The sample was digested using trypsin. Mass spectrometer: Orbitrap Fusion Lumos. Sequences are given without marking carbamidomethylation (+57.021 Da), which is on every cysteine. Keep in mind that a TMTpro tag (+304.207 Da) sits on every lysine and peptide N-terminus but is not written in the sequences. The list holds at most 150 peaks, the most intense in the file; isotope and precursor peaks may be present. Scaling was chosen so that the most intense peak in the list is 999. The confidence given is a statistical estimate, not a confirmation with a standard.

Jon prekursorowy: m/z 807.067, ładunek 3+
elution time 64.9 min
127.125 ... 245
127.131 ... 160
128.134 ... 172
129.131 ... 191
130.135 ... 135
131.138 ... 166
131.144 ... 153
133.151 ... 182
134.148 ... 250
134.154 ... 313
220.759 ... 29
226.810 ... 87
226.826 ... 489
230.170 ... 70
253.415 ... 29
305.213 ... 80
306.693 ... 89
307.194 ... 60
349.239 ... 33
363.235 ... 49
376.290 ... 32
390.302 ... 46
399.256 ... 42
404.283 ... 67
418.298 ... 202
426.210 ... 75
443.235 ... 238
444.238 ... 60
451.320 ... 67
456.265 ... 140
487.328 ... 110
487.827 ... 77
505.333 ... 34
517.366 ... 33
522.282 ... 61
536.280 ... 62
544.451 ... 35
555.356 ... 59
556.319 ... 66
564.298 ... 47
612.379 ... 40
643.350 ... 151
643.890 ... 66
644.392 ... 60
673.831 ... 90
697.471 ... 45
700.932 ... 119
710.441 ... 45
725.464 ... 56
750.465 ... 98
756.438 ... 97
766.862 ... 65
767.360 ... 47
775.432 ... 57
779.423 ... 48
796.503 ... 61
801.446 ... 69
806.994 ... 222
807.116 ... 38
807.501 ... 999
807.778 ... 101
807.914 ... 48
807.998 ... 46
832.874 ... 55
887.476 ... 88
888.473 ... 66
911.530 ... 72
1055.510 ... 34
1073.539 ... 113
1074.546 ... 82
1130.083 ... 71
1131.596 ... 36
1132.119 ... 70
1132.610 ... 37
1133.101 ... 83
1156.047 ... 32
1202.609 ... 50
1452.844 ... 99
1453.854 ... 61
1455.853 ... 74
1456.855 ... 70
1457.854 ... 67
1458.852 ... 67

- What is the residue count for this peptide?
  It contains 19 residues.

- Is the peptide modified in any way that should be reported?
  Yes, oxidation on M8.

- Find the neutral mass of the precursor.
  The value is 2418.179 Da, the product of (m/z − 1.00728) and 3.

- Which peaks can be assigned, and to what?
  y4+ 443.24; y5+ 556.32; y6+ 643.35; y7+ 756.44; y8+ 887.48; y10+ 1073.54; b1+ 418.30; b2+ 555.36; b3+ 612.38; b3++ 306.69; b4+ 725.46; b4++ 363.24; b5+ 796.50; b6+ 911.53; b6++ 456.27; b7++ 536.28; b9++ 673.83; b11++ 766.86; y4-NH3+ 426.21; a1+ 390.30; a4+ 697.47; tag ion 305.21; reporter ion 127.13; reporter ion 127.13; reporter ion 128.13; reporter ion 129.13; reporter ion 130.14; reporter ion 131.14; reporter ion 131.14; reporter ion 133.15; reporter ion 134.15; reporter ion 134.15; b3++ isotope 307.19; y4+ isotope 444.24; b11++ isotope 767.36; y8+ isotope 888.47; y10+ isotope 1074.55

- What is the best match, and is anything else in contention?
    IHGLADCM(ox)QGEMISLPGNR: 0.99

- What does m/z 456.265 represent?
  That peak, m/z 456.265, is b6++: the first 6 residues (IHGLAD), charge 2+.

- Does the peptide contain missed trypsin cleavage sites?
  Missed cleavages: none.

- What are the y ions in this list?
  y4, y5, y6, y7, y8 and y10.